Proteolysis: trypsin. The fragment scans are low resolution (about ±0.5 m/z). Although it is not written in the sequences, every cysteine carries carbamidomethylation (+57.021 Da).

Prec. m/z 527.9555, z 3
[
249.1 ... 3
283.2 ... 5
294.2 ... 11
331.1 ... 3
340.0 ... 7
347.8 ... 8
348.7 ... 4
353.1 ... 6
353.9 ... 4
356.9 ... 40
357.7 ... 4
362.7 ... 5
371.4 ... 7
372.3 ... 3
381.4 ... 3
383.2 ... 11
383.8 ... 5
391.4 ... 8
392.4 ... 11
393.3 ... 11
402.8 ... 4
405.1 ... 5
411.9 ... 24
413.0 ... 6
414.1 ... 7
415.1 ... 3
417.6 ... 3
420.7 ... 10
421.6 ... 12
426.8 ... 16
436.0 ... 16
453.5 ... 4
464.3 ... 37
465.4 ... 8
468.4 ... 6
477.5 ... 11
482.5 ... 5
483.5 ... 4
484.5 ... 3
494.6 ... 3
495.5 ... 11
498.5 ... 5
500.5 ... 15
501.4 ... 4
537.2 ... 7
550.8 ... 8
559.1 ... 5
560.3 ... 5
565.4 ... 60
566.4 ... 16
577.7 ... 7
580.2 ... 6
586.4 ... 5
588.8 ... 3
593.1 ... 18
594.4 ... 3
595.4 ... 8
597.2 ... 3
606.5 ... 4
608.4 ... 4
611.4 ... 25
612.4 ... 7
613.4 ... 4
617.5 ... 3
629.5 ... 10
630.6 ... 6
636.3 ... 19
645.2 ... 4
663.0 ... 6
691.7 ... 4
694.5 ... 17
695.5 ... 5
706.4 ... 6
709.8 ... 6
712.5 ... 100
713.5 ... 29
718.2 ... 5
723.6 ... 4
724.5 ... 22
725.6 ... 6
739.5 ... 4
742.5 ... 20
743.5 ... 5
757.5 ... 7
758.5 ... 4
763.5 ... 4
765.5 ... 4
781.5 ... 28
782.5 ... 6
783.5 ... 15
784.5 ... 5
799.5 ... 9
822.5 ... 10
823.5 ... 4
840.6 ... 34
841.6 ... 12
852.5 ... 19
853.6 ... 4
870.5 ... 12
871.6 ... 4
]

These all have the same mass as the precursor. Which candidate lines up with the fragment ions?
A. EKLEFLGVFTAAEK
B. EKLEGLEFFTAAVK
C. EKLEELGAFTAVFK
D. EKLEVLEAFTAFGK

C, peptide EKLEELGAFTAVFK.

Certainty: almost certain
Peaks accounted for: 294.2: y2, 356.9: y6++, 391.4: b7-H2O++, 392.4: y7++, 393.3: y3, 411.9: y8-H2O++, 420.7: y8++, 426.8: b8-H2O++, 436.0: b8++, 464.3: y4, 465.4: y4 isotope, 477.5: y9++, 500.5: b9-H2O++ or b4, 565.4: y5, 566.4: y5 isotope, 611.4: b5-H2O, 629.5: b5, 694.5: y6-H2O, 695.5: y6-H2O isotope, 712.5: y6, 713.5: y6 isotope, 724.5: b6-H2O, 725.6: b6-H2O isotope, 742.5: b6, 743.5: b6 isotope, 781.5: b7-H2O, 783.5: y7, 784.5: y7 isotope, 799.5: b7, 822.5: y8-H2O, 823.5: y8-H2O isotope, 840.6: y8, 841.6: y8 isotope, 852.5: b8-H2O, 853.6: b8-H2O isotope, 870.5: b8, 871.6: b8 isotope